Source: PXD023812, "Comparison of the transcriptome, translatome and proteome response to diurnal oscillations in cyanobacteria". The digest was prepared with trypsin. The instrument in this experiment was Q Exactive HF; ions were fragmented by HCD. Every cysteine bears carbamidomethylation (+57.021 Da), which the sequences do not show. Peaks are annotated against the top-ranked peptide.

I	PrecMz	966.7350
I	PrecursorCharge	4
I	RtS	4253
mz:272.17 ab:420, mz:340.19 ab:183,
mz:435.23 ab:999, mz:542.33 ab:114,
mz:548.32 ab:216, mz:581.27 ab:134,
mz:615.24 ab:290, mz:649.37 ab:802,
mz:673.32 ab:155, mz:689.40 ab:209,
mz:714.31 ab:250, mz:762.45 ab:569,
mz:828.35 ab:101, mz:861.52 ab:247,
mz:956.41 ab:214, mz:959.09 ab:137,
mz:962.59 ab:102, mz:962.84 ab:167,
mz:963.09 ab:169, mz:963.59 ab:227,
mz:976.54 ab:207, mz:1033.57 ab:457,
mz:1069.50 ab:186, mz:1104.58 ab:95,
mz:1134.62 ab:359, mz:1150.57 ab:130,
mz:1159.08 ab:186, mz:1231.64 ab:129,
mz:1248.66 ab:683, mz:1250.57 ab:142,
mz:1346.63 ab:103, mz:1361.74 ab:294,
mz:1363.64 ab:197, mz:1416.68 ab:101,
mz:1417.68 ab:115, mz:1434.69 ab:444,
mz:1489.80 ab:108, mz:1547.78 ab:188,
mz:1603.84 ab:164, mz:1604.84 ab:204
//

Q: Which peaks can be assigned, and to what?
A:
y2+ +PR: 272.17
y3+ +Y: 435.23
y4+ +I: 548.32
y5+ +T: 649.37
y6+ +I: 762.45
y7+ +V: 861.52
y8+ +D: 976.54
y9+ +G: 1033.57
y10+ +T: 1134.62
y11+ +N: 1248.66
y12+ +L: 1361.74
y13+ +Q: 1489.80
y14+ +N: 1603.84
y20++: 1159.08
b5+: 542.33
b6+ +F: 689.40
b10+: 1104.58
b14+: 1434.69
b15+ +L: 1547.78
y11-NH3+: 1231.64
y20-NH3++: 1150.57
b13-NH3+: 1346.63
b14-H2O+: 1416.68
internal-PIE: 340.19
internal-PIECD: 615.24
internal-PIECDV: 714.31
b14-H2O+ isotope: 1417.68
y14+ isotope: 1604.84

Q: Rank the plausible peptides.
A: IAPIFFNTAEDSGALPIECDVNQLNTGDVITIYPR
Reliability: high